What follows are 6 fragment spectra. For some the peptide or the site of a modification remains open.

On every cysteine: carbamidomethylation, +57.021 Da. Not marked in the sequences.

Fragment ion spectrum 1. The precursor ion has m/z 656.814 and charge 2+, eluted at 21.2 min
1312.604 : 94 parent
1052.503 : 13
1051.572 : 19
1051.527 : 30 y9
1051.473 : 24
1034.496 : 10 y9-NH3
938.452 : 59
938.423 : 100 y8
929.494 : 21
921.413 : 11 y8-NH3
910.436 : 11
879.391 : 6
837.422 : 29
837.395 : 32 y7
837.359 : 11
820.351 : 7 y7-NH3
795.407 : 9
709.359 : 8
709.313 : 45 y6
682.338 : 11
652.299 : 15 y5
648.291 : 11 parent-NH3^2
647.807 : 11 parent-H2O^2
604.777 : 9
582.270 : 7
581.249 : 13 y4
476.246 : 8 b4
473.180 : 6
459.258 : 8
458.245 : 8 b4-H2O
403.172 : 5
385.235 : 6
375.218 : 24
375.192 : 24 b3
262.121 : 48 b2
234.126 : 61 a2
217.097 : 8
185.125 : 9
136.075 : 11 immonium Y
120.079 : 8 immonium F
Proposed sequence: NFITQGAYENR
Confidence: 99%
Could also be: none in contention
Modifications: none
Matched intensity: 64%

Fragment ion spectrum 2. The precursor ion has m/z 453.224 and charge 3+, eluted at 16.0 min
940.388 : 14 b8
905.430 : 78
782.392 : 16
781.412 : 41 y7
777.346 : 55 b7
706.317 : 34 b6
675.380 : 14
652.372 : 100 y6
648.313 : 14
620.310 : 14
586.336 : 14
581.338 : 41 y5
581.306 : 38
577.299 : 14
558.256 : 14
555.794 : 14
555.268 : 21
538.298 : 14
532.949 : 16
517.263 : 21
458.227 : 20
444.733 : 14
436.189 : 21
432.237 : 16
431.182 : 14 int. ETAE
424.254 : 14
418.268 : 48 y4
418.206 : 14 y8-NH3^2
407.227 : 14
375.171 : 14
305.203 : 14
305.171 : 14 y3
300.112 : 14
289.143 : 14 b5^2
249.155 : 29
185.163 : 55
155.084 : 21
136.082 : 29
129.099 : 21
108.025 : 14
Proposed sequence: M(ox)KETAEAYLGTK
Confidence: 90%
Could also be: none in contention
Modifications: oxidation on M1
Matched intensity: 39%

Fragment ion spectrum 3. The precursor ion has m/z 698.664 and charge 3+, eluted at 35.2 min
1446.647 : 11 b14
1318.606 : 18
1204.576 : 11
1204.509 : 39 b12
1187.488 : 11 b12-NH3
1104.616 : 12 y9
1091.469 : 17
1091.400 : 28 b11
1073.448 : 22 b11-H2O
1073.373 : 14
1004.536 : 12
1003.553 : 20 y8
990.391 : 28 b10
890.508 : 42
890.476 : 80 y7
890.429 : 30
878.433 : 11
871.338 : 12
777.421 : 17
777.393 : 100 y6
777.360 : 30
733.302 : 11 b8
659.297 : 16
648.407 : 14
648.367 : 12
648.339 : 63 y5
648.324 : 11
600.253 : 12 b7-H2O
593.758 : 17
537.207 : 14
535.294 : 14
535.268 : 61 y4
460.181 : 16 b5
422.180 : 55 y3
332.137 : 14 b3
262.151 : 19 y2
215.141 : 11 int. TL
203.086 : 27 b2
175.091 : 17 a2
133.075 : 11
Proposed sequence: AMEGAGTDEQTLIEILCSR
Confidence: 99%
Could also be: none in contention
Modifications: only the fixed ones
Matched intensity: 67%

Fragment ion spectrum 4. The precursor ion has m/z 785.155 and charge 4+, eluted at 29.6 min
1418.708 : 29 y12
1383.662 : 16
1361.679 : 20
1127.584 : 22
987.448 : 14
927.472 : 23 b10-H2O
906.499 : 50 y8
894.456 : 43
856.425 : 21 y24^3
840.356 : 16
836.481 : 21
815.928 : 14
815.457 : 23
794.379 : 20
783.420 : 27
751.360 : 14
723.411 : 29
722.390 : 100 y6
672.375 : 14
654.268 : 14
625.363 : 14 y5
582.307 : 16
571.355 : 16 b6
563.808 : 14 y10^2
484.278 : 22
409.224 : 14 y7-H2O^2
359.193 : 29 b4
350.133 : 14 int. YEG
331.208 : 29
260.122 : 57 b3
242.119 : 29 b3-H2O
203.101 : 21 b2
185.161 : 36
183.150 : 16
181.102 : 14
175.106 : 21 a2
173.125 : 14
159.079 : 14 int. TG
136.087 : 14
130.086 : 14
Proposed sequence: TTGVVLDSGDGVTHAVPIYEGYALPHAIER
Confidence: 90%
Could also be: none in contention
Modifications: none
Matched intensity: 49%

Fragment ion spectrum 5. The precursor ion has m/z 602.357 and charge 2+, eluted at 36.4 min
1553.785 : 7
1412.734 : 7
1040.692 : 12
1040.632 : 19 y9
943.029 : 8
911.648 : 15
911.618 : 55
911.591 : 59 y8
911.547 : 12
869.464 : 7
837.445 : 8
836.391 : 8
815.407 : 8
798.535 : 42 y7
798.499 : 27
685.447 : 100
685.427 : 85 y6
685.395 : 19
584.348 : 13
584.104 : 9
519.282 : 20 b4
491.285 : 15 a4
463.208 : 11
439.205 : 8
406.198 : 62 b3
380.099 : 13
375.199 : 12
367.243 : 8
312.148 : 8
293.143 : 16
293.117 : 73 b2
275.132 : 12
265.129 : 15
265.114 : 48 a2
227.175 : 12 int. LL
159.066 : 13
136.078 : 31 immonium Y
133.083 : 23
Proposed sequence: YELLGLNLLR
Confidence: 90%
Could also be: none in contention
Modifications: none
Matched intensity: 51%

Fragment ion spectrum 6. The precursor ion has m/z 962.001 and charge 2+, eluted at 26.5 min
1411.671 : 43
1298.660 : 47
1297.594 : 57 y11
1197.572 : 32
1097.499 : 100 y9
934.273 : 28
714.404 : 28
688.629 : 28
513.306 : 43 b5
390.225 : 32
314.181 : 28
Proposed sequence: VKDAVITVPAYFNDSQR
Confidence: 60%
Could also be: none in contention

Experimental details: The sample was obtained from Opisthorchis viverrini. The study characterises the proteome of purified 120k extracellular vesicles secreted by adult Opisthorchis viverrini liver flukes. The vesicles were split by sequential extraction into surface peptides released by trypsin shaving, intravesicular cargo proteins and membrane proteins. Cargo and membrane proteins were each run on a gel and cut into five slices. The digest was prepared with trypsin. Tandem mass spectra were obtained on TripleTOF 6600.